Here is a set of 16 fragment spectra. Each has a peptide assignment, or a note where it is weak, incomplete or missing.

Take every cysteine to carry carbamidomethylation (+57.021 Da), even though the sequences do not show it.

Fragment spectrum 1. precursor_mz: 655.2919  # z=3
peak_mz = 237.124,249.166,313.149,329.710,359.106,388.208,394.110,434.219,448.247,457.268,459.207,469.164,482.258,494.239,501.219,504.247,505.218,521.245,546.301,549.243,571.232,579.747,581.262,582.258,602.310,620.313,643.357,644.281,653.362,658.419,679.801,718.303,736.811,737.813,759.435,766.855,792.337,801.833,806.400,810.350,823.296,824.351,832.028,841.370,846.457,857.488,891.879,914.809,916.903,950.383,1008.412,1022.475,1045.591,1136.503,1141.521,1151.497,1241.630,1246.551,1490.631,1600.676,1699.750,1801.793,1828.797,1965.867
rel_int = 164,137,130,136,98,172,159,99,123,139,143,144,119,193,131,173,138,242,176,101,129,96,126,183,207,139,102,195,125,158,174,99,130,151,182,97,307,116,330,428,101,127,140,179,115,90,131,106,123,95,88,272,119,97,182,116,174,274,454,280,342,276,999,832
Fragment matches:
| m/z | ion |
|---|---|
| 434.22 | y3 +CVR |
| 521.25 | y4 +S |
| 620.31 | y5 +V |
| 806.40 | y6 +W |
| 1022.48 | y8 +SE |
| 1246.55 | y10 +SH |
| 736.81 | y12++ +D(-18.01)E |
| 1600.68 | y13 +Q |
| 1699.75 | y14 +V |
| 718.30 | b6 |
| 579.75 | b10++ |
| 602.31 | y5-H2O |
| 1141.52 | y9-H2O |
| 679.80 | y11-NH3++ |
| 792.34 | y13-NH3++ |
| 841.37 | y14-H2O++ |
| 571.23 | b10-NH3++ |
| 237.12 | a2 |
Putative IDs:
1) YTVQD(-18.01)ESHSEWVSCVR [0.40]
2) YTVQDE(-18.01)SHSEWVSCVR [0.20]
3) YT(-18.01)VQDESHSEWVSCVR [0.10]
4) YTVQDES(-18.01)HSEWVSCVR [0.10]
Positional isomers that this scan does not fully resolve.

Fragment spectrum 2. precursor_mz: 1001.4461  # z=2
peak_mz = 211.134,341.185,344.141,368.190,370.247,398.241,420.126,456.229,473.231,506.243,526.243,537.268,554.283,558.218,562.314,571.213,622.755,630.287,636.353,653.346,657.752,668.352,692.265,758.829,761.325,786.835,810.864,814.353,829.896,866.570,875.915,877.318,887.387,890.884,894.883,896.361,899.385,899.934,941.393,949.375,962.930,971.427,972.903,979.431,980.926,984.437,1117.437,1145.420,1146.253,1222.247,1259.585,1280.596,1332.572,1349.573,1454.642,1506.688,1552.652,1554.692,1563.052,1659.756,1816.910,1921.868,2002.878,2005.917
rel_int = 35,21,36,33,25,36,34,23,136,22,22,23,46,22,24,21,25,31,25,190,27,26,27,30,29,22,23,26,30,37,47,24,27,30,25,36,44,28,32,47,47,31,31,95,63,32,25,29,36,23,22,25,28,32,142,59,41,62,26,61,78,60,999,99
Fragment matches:
| m/z | ion |
|---|---|
| 473.23 | y5 |
| 941.39 | y9 |
| 887.39 | y16++ |
| 344.14 | b3 +EVD |
| 554.28 | b5 +PL |
| 653.35 | b6 +V |
| 899.39 | b16++ |
| 890.88 | b16-NH3++ |
Putative IDs:
1) EVDPLVYNMSHEDPGNVS [0.85]
Explained intensity: 15%
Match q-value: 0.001
Specificity: one end was not made by the enzyme
Order not shown by the fragments: E1-V2, P4-L5, Y7-M9, S10-D13, P14-N16, V17-S18

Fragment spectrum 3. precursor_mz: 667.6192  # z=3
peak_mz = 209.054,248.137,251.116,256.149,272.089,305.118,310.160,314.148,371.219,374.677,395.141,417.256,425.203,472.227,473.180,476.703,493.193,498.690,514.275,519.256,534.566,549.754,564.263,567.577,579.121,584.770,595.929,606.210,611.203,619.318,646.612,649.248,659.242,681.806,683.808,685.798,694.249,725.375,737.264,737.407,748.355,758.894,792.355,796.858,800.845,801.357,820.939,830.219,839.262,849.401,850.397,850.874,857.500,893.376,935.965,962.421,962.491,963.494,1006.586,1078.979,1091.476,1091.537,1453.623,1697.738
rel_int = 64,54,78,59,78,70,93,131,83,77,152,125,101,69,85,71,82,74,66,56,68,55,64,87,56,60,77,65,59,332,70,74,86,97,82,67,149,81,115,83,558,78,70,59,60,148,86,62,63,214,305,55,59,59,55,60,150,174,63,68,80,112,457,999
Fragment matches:
| m/z | ion |
|---|---|
| 417.26 | y3 +NKR |
| 619.32 | y5 +SD |
| 310.16 | y5++ |
| 748.36 | y6 +E |
| 374.68 | y6++ |
| 849.40 | y7 +T |
| 425.20 | y7++ |
| 962.49 | y8 +L |
| 1091.54 | y9 +E |
| 683.81 | y11++ +CD |
| 1453.62 | y12 +S |
| 800.85 | y13++ +F |
| 1697.74 | y14 +P |
| 514.28 | y4-H2O |
| 963.49 | y8 M+1 |
Putative IDs:
1) SESPFSCDELTESDNKR [0.99]
Explained intensity: 47%
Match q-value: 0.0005
Specificity: one end was not made by the enzyme
Order not shown by the fragments: S1-S3, C7-D8, S13-D14, N15-R17

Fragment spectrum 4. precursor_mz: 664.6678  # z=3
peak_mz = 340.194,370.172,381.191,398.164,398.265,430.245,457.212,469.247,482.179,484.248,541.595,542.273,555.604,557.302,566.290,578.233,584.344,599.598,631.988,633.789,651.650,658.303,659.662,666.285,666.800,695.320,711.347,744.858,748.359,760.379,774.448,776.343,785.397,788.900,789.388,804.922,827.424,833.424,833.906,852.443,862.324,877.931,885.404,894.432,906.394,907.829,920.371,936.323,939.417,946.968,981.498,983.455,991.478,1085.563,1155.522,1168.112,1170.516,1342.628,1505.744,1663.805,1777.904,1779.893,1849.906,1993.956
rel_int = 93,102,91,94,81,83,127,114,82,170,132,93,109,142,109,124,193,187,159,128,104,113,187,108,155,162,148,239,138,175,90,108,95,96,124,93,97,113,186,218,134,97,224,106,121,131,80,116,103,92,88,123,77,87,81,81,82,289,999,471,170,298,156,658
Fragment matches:
| m/z | ion |
|---|---|
| 852.44 | y7 |
| 1505.74 | y13 |
| 788.90 | y14++ +A |
| 1663.81 | y15 +S |
| 744.86 | y13-NH3++ |
| 894.43 | b9-H2O |
| 398.16 | int. QGPD |
Putative IDs:
1) VDISAPDVDVQGPDWHLK at M+1 [0.55]

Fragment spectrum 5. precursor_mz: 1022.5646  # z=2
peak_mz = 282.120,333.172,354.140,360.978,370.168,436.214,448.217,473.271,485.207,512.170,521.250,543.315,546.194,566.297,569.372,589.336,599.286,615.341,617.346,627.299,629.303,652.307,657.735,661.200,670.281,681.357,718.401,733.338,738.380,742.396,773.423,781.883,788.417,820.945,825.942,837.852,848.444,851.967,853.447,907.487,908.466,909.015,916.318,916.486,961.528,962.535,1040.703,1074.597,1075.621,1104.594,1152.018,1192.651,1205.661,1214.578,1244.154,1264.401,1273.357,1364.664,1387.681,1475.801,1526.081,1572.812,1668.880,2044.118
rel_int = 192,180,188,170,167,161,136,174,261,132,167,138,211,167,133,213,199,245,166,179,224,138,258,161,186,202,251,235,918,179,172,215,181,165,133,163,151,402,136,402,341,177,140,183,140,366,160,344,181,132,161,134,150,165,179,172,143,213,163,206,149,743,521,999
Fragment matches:
| m/z | ion |
|---|---|
| 569.37 | y5 |
| 485.21 | b4 |
| 848.44 | b7 +IIH |
| 961.53 | b8 +L |
| 1074.60 | b9 +L |
| 681.36 | b12++ +TGE |
| 738.38 | b13++ +N |
| 1572.81 | b14 +P |
| 907.49 | b16++ +LQ |
| 1668.88 | b15-NH3 |
| 2044.12 | prec |
Putative IDs:
1) HAFEIIHLLTGENPLQVL [0.70]

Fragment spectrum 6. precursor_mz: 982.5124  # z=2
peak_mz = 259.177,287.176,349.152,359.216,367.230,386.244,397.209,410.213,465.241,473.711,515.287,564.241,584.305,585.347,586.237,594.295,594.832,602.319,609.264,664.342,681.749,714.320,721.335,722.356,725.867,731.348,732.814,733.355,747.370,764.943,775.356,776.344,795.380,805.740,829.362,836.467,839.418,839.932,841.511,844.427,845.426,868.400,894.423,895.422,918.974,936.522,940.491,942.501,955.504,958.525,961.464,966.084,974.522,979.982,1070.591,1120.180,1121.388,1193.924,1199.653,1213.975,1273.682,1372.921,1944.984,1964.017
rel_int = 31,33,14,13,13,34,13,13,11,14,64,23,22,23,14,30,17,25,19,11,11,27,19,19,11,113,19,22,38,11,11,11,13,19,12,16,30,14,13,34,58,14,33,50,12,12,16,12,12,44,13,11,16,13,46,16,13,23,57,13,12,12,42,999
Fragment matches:
| m/z | ion |
|---|---|
| 465.24 | y4 |
| 594.30 | y5 +E |
| 731.35 | y6 +H |
| 844.43 | y7 +L |
| 1070.59 | y9 +LI |
| 1199.65 | y10 +E |
| 839.42 | y14++ |
| 287.18 | b2 +(+26.02)-IF |
| 386.24 | b3 +V |
| 515.29 | b4 +E |
| 602.32 | b5 +S |
| 894.42 | b7 +YE |
| 714.32 | y6-NH3 |
| 940.49 | y8-NH3 |
| 584.31 | b5-H2O |
| 747.37 | b6-H2O |
| 259.18 | a2 |
| 1964.02 | prec |
Putative IDs:
1) (+26.02)-IFVESYELILHEGNFK [0.90]
Explained intensity: 67%
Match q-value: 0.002
Order not shown by the fragments: I1-F2, G13-K16

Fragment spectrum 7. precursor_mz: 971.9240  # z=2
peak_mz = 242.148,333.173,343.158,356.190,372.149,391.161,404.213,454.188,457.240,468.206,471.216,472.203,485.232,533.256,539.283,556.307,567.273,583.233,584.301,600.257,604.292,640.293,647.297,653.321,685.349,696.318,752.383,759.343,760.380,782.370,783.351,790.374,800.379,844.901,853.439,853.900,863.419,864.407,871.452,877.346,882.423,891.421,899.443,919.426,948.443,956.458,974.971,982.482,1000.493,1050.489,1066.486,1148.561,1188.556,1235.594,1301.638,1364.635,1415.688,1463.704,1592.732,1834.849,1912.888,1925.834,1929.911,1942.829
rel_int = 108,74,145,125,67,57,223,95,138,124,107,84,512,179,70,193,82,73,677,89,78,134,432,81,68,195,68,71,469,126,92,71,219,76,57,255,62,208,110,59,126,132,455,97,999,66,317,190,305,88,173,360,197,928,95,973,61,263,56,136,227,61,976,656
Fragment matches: none made
Putative IDs: not identified

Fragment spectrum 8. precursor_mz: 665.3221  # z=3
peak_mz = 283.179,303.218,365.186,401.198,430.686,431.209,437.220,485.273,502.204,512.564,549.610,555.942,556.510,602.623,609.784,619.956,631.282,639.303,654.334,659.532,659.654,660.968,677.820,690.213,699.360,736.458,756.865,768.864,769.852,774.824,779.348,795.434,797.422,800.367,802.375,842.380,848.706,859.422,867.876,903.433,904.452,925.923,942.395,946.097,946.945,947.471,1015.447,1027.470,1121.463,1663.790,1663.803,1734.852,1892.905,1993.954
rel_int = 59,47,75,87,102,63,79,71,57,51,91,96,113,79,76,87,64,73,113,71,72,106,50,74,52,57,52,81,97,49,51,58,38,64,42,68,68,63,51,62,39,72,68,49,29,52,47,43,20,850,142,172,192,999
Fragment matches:
| m/z | ion |
|---|---|
| 1015.45 | y8 |
| 1663.80 | y15 |
| 1734.85 | y16 +A |
| 903.43 | y17++ +A |
| 1892.91 | y18 +S |
| 946.95 | y18++ |
| 859.42 | y16-NH3++ |
| 659.65 | prec-NH3+++ |
| 1993.95 | prec |
Putative IDs:
1) TSAAPGGVPLQPQDLEFTK + a calcium ion in place of two protons (+37.947 Da) (site open) [0.40]
2) EGNEKEIQRIM(+15.99)HNHDK [0.15]
The evidence is split between these peptides.

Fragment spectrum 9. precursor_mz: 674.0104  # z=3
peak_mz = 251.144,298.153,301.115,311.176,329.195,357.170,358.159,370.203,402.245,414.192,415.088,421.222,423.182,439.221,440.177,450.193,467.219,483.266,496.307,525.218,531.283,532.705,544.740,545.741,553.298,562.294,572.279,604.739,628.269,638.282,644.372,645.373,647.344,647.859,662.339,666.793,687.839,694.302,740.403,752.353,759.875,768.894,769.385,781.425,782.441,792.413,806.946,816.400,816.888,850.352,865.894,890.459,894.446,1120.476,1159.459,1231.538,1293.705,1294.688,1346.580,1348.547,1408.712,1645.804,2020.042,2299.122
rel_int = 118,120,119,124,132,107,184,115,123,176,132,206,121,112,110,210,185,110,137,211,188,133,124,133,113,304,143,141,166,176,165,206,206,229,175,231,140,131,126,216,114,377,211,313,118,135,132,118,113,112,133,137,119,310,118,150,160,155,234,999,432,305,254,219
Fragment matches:
| m/z | ion |
|---|---|
| 402.25 | y3 +QVR |
| 531.28 | y4 +E |
| 644.37 | y5 +L |
| 781.43 | y6 +H |
| 562.29 | y9++ +ENV |
| 1293.71 | y11 +GL |
| 647.34 | y11++ |
| 1408.71 | y12 +D |
| 768.89 | y13++ +Q |
| 553.30 | y9-H2O++ |
| 759.88 | y13-H2O++ |
| 467.22 | b4-NH3 |
| 301.12 | int. QDG |
Putative IDs:
1) QNLQQDGLENVHLEQVR [0.99]
Explained intensity: 24%
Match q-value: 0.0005
Specificity: one end was not made by the enzyme
Order not shown by the fragments: Q1-Q4, G7-L8, E9-V11, Q15-R17

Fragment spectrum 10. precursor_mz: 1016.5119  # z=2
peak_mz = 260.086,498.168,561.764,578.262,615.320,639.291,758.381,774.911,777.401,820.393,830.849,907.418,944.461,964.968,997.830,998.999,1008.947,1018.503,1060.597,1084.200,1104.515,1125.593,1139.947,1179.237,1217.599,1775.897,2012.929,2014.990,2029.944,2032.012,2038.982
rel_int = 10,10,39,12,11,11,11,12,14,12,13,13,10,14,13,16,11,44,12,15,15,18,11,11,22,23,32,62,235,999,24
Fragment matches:
| m/z | ion |
|---|---|
| 578.26 | y5 |
| 820.39 | y7 +LE |
| 907.42 | y8 +S |
| 1125.59 | b11 |
| 615.32 | b6-NH3 |
| 758.38 | b8-H2O |
| 2032.01 | prec |
Putative IDs:
1) GSIFNLGSHVLSLEQGN(+0.98)MK [0.25]
2) GSIFNLGSHVLSLEQ(+0.98)GNMK [0.20]
Positional isomers that this scan does not fully resolve.

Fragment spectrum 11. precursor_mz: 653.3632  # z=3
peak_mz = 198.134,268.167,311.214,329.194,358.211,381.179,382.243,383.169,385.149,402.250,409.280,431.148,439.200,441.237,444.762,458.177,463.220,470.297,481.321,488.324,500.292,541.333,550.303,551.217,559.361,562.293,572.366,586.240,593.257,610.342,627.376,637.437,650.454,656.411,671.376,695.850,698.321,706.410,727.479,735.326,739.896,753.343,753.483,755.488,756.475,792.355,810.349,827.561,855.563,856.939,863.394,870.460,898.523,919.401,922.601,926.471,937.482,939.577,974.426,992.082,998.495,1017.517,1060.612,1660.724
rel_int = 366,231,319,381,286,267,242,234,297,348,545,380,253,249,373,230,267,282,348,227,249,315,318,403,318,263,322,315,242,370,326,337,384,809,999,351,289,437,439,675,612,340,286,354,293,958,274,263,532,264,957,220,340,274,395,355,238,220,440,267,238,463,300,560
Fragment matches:
| m/z | ion |
|---|---|
| 735.33 | y6 |
| 792.36 | y7 +G |
| 863.39 | y8 +A |
| 656.41 | b6 |
| 755.49 | b7 +V |
| 974.43 | y9-NH3 |
| 329.19 | b3-H2O |
Putative IDs:
1) AFKPVLVVIQAGDDNLMK [0.90]
Explained intensity: 19%
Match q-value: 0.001
Specificity: one end was not made by the enzyme
Order not shown by the fragments: A1-L6, V8-Q10, D13-K18

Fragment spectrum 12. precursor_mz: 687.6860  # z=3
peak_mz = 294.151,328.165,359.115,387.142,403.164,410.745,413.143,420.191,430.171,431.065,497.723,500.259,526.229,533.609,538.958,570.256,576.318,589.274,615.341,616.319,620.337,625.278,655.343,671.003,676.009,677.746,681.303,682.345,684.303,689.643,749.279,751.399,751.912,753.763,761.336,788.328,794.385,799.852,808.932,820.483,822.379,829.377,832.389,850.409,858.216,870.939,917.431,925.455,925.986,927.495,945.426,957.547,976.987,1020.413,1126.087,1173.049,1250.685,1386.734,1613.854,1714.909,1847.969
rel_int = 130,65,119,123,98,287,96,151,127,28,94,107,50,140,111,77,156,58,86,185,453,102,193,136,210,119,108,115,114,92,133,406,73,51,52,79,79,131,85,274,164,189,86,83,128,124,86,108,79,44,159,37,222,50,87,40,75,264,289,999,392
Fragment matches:
| m/z | ion |
|---|---|
| 820.48 | y8 |
| 410.75 | y8++ |
| 957.55 | y9 +H |
| 620.34 | y12++ +GPQ |
| 1386.73 | y13 +F |
| 1613.85 | y15 +LN |
| 1714.91 | y16 +T |
| 822.38 | b7 |
| 430.17 | b4-H2O |
| 829.38 | b16-NH3++ |
| 794.39 | a7 |
Putative IDs:
1) TNMTLNFGPQHPAAHGVLR [0.50]

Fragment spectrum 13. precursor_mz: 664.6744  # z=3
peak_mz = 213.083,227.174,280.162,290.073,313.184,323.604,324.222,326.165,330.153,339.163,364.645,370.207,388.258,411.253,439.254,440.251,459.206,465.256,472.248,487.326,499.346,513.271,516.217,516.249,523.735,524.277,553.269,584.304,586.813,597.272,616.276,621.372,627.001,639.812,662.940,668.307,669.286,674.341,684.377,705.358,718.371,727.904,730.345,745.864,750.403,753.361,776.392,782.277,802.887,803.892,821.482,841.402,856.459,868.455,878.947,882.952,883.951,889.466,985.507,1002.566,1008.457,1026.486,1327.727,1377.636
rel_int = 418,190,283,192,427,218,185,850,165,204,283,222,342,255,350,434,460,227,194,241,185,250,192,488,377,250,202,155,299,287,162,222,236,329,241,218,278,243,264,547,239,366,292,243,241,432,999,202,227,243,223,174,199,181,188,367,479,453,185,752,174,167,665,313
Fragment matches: none made
Putative IDs: unassigned

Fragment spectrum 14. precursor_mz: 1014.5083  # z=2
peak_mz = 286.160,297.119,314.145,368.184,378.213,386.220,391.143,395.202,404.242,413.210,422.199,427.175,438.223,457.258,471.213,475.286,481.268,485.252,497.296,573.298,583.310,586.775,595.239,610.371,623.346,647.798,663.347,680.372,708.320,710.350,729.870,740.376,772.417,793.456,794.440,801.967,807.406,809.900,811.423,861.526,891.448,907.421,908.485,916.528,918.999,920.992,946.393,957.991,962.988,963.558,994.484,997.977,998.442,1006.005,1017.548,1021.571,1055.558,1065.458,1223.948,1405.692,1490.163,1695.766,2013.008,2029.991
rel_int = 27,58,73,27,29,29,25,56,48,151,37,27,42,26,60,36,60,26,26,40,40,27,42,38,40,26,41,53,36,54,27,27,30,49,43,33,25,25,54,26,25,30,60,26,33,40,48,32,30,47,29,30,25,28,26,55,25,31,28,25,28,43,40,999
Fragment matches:
| m/z | ion |
|---|---|
| 595.24 | y5 |
| 708.32 | y6 +I |
| 1065.46 | y10 |
| 314.15 | b4 |
| 413.21 | b5 +V |
| 623.35 | b7 +PI |
| 680.37 | b8 +G |
| 793.46 | b9 +I |
| 963.56 | b11 +GI |
| 297.12 | b4-NH3 |
| 395.20 | b5-H2O |
| 663.35 | b8-NH3 |
| 1006.01 | prec-NH3++ |
Putative IDs:
1) QGGAVPIGIGIGNADISEMQT [0.90]
Explained intensity: 21%
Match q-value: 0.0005
Specificity: one end was not made by the enzyme
Order not shown by the fragments: Q1-A4, P6-I7, G10-I11, G12-D15, S17-T21

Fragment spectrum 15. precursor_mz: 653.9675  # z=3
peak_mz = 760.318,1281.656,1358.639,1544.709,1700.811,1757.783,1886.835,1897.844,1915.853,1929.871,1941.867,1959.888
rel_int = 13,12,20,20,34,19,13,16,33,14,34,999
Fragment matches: none made
Putative IDs: no reliable match

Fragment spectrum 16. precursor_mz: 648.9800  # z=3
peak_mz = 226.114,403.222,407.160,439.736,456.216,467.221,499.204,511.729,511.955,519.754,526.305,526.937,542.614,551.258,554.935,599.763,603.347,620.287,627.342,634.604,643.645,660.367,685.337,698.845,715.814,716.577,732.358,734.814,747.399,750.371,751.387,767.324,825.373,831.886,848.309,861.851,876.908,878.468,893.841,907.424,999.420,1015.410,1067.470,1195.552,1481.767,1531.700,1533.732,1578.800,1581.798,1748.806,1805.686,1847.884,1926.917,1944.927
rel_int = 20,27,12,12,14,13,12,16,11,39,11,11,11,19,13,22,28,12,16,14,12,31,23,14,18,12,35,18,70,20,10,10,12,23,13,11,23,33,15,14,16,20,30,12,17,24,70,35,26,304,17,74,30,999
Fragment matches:
| m/z | ion |
|---|---|
| 403.22 | y3 +VER |
| 603.35 | y5 +SL |
| 660.37 | y6 +G |
| 747.40 | y7 +S |
| 907.42 | y8 +C |
| 1067.47 | y9 +C |
| 1195.55 | y10 +K |
| 1748.81 | y15 |
| 1847.88 | y16 +V |
| 750.37 | b7 |
| 878.47 | b8 +K |
| 439.74 | b8++ |
| 519.75 | b9++ +C |
| 599.76 | b10++ +C |
| 732.36 | b7-H2O |
| 876.91 | b16-H2O++ |
| 1944.93 | prec |
| 467.22 | int. EHVT |
Putative IDs:
1) PVSEHVTKCCSGSLVER [0.99]
Explained intensity: 74%
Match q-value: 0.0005
Specificity: one end was not made by the enzyme
Order not shown by the fragments: S3-T7, S13-L14, V15-R17

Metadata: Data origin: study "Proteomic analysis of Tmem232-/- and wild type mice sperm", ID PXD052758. Species of origin: Mus musculus. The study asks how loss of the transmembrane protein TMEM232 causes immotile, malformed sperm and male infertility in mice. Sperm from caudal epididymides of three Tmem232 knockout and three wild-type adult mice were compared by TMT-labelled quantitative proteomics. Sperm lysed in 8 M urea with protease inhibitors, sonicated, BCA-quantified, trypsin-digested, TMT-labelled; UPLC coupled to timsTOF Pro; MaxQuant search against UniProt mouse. Digested with trypsin. Spectra were acquired on timsTOF Pro. Fragment m/z values are singly charged equivalents where a charge could be assigned, and as recorded otherwise.